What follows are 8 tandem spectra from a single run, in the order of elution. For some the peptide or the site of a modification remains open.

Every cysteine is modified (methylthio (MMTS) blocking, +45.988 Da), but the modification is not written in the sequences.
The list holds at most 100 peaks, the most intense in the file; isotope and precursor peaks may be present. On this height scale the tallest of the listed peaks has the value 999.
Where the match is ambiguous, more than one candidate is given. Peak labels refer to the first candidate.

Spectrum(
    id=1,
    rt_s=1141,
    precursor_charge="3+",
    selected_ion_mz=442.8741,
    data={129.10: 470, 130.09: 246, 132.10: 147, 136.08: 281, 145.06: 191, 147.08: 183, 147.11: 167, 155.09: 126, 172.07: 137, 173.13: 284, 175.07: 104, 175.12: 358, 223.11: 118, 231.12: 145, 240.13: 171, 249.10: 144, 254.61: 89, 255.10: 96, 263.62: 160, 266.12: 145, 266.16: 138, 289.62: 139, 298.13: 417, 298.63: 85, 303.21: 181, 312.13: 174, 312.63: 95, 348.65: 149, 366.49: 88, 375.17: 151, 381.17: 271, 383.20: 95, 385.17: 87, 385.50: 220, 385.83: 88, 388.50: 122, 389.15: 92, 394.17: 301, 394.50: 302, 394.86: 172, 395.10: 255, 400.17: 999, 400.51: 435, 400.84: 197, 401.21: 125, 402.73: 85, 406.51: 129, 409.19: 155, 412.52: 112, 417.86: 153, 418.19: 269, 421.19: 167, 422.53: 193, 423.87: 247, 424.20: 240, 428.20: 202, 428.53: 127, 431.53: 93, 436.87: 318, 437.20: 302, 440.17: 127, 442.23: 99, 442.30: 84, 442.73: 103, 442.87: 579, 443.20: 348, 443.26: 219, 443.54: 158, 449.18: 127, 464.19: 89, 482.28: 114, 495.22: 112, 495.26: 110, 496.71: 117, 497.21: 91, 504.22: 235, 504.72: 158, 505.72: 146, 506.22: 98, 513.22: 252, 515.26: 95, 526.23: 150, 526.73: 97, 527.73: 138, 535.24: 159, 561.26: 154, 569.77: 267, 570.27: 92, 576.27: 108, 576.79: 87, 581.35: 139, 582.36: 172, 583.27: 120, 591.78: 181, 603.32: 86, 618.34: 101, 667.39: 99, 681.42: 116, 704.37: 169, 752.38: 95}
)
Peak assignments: no ion series assigned
Likeliest peptide: unidentified

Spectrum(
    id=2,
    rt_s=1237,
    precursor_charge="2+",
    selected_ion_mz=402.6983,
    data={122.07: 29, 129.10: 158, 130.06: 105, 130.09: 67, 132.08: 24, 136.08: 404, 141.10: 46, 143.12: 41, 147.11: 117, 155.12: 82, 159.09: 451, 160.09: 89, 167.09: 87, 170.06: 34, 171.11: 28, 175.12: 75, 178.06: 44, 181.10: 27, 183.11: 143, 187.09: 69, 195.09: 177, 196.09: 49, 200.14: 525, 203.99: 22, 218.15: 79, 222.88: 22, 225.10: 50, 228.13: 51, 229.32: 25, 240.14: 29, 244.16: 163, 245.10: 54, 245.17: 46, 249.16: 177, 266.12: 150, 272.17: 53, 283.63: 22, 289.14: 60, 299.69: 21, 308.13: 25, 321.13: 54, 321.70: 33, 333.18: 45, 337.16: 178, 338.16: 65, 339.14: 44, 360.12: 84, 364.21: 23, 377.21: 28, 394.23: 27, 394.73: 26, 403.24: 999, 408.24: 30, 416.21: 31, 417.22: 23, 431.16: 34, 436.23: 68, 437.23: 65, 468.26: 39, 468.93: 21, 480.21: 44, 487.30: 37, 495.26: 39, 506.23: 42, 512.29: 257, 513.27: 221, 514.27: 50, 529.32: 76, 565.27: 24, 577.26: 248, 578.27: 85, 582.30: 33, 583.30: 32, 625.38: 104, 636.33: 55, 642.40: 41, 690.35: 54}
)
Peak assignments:
y1 +K 147.11
y2 +A 218.15
y3 +D 333.18
y4 +M[Oxidation] 480.21
y5 +P 577.26
y5 2+ 289.14
y6 +L 690.35
b2 +NL 228.13
y1-H2O 129.10
y1-NH3 130.09
y4-CH4SO 416.21
y5-CH4SO 513.27
y6-NH3 2+ 337.16
a2 200.14
internal PM[Oxidation]D 360.12
internal PM[Oxidation]DA 431.16
y5-CH4SO isotope 514.27
y5 isotope 578.27
Likeliest peptide: NLPM[Oxidation]DAK
Reliability: 95%

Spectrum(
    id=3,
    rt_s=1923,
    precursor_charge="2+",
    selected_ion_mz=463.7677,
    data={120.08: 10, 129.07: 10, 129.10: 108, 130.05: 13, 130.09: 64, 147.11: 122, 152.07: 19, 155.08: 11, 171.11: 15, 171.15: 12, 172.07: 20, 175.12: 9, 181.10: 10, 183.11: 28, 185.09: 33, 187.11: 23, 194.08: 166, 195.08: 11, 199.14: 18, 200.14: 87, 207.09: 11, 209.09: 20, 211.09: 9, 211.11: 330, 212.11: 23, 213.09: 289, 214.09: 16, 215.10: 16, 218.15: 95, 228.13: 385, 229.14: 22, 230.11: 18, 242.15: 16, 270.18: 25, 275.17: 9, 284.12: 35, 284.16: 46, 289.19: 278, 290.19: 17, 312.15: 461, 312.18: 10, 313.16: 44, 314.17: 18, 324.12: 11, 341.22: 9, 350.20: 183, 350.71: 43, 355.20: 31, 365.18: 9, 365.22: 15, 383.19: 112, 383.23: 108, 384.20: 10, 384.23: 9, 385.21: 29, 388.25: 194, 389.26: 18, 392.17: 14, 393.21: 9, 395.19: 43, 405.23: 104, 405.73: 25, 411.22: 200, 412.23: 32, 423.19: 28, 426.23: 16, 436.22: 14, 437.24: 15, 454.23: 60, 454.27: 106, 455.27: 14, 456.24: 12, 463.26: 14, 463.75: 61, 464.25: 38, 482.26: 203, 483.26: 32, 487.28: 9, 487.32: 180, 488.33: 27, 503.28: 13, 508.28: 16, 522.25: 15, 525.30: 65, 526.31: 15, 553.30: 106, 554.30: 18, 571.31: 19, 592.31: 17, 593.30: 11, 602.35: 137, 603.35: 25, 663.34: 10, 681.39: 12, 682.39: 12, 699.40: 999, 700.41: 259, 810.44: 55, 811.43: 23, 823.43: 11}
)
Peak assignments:
y1 +K 147.11
y2 +A 218.15
y3 +A 289.19
y4 +V 388.25
y5 +V 487.32
y6 +D 602.35
y7 +P 699.40
y7 2+ 350.20
b2 +VQ 228.13
y1-H2O 129.10
y1-NH3 130.09
y7-H2O 681.39
y8-NH3 810.44
y8-H2O 2+ 405.23
b2-NH3 211.11
b4-NH3 423.19
b5-NH3 522.25
a2 200.14
internal VA 171.11
internal VV-CO 171.15
internal PD-CO 185.09
internal DV-CO 187.11
internal VV 199.14
internal PD 213.09
internal DV 215.10
internal VAA 242.15
internal VVA 270.18
internal PDV 312.15
internal DVV 314.17
internal VVAA 341.22
internal DVVA 385.21
internal PDVV 411.22
internal PDVVA 482.26
internal PDVVAA 553.30
b2-NH3 isotope 212.11
internal PD isotope 214.09
b2 isotope 229.14
y3 isotope 290.19
internal PDV isotope 313.16
y7 2+ isotope 350.71
y4 isotope 389.26
y8-H2O 2+ isotope 405.73
internal PDVV isotope 412.23
internal PDVVA isotope 483.26
y5 isotope 488.33
internal PDVVAA isotope 554.30
y6 isotope 603.35
y7 isotope 700.41
y8-NH3 isotope 811.43
Likeliest peptide: VQPDVVAAK
Reliability: 99%

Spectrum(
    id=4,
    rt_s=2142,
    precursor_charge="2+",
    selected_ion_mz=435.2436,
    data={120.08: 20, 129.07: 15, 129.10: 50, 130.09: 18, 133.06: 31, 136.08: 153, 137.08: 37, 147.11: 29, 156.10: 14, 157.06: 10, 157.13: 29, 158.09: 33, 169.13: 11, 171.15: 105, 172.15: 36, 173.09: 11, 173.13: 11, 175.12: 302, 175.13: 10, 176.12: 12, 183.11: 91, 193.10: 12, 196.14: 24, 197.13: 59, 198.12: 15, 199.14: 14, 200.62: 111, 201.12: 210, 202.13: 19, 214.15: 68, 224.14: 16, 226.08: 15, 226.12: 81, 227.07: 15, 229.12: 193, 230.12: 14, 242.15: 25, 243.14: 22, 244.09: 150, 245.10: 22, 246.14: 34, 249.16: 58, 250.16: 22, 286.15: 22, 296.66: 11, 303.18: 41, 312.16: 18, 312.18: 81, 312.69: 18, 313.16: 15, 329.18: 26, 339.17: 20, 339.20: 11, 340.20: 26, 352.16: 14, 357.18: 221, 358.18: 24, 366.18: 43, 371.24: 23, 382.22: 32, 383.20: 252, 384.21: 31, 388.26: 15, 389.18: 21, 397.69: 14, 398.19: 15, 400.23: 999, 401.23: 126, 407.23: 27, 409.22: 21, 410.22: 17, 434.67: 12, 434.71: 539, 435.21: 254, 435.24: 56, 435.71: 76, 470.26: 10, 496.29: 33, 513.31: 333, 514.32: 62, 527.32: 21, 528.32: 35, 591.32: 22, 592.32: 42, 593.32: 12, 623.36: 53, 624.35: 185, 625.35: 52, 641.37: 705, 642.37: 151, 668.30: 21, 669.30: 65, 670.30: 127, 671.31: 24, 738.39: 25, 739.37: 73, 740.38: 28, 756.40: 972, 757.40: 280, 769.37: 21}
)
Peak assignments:
y1 +R 175.12
y2 +Q 303.18
y3 +P 400.23
y4 +I 513.31
y5 +Q 641.37
y6 +D 756.40
b2 +ID 229.12
b3 +Q 357.18
b4 +I 470.26
y1-NH3 158.09
y2-NH3 286.15
y3-H2O 382.22
y3-NH3 383.20
y4-NH3 496.29
y5-NH3 624.35
y6-H2O 738.39
y6-NH3 739.37
b3-H2O 339.17
a2 201.12
a3 329.18
internal PQ-CO 198.12
internal QI-CO 214.15
internal PQ 226.12
internal QI 242.15
internal DQ 244.09
internal QIP 339.20
y1 isotope 176.12
a2 isotope 202.13
b2 isotope 230.12
internal DQ isotope 245.10
b3 isotope 358.18
y3-NH3 isotope 384.21
y3 isotope 401.23
y4 isotope 514.32
y5-NH3 isotope 625.35
y5 isotope 642.37
y6-NH3 isotope 740.38
y6 isotope 757.40
Likeliest peptide: IDQIPQR
Reliability: 75%
Alternatives: something else - 25%

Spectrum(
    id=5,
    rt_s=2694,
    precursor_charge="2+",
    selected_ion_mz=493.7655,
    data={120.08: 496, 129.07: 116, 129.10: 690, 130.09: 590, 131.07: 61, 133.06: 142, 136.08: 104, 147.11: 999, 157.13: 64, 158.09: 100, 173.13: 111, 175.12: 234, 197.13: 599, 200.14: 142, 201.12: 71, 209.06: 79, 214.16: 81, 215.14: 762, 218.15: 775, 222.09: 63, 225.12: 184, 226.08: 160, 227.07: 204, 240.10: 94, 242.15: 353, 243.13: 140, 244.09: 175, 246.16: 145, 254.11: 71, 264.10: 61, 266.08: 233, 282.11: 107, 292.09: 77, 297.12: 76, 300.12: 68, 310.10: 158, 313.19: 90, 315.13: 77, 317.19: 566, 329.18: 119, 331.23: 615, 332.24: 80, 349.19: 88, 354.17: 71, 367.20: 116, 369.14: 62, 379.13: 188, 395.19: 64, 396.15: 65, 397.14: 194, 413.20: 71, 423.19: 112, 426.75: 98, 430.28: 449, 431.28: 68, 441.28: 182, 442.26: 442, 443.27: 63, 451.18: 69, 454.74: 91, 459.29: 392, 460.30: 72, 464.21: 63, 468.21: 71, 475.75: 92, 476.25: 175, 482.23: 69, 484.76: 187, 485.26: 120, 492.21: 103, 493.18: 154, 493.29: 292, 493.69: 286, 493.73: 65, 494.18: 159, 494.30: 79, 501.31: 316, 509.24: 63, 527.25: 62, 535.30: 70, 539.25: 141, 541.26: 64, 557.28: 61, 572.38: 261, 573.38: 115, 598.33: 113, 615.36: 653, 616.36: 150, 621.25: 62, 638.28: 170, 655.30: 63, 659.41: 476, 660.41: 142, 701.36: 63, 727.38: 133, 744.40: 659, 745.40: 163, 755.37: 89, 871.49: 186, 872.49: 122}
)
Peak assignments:
y1 +R 175.12
y2 +A 246.16
y3 +A 317.19
y4 +I 430.28
y5 +A 501.31
y6 +N 615.36
y7 +E 744.40
b2 +EL 243.13
y1-NH3 158.09
y6-NH3 598.33
y7-NH3 727.38
b2-H2O 225.12
b3-H2O 354.17
b4-H2O 468.21
b5-H2O 539.25
a2 215.14
prec-H2O 2+ 484.76
internal ENA-H2O 297.12
internal ENA 315.13
y4 isotope 431.28
prec-H2O 2+ isotope 485.26
y6 isotope 616.36
y7 isotope 745.40
Likeliest peptide: ELENAIAAR
Reliability: 99%

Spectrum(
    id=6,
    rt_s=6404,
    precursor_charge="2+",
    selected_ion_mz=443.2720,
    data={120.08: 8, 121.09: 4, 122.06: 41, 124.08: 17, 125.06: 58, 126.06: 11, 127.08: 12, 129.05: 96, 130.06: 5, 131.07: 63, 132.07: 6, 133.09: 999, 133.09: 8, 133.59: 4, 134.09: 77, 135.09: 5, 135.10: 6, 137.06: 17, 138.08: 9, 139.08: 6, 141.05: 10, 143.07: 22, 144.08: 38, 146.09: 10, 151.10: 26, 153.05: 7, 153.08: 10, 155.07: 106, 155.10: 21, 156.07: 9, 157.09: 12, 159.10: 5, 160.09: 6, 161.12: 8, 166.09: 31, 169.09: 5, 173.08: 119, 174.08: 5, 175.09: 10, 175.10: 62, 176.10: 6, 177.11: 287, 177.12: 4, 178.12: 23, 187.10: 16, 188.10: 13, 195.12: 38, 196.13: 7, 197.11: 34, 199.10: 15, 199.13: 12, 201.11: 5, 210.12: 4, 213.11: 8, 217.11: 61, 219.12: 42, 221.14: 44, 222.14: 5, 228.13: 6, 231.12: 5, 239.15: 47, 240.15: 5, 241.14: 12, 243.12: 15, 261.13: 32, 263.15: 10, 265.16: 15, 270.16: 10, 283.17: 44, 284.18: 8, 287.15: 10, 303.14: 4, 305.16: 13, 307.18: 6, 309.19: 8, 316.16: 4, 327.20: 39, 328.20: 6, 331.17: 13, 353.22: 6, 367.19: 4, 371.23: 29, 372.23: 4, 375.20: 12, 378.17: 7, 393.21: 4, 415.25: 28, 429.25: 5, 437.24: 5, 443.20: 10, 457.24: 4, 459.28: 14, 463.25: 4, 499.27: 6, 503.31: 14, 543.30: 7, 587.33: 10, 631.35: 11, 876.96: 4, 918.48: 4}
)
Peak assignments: no ion series assigned
Likeliest peptide: unassigned

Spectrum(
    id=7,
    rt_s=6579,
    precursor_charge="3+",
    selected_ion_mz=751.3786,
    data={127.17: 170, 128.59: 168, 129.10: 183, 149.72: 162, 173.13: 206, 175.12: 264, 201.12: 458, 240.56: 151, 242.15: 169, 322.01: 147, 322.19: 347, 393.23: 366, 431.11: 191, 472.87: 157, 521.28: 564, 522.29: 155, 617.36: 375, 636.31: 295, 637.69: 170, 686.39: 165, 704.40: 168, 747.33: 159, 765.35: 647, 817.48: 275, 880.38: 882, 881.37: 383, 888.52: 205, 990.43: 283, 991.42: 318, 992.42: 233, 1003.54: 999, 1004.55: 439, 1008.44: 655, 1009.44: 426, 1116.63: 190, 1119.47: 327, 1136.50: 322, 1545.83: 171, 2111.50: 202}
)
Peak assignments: no ion series assigned
Likeliest peptide: no confident match

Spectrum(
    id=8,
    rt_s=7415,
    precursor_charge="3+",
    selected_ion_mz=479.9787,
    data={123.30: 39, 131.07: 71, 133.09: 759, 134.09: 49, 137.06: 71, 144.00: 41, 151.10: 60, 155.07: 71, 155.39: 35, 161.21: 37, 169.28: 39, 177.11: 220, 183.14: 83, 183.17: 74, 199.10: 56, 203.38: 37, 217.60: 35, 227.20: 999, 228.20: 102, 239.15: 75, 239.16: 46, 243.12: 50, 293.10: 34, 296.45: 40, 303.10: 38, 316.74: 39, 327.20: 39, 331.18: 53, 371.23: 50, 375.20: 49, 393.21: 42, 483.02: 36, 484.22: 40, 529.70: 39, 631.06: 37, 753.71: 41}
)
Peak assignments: no ion series assigned
Likeliest peptide: unassigned

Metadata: Organism of origin: Marchantia polymorpha. Digestion: trypsin. Measured on Orbitrap Exploris 480 (HCD).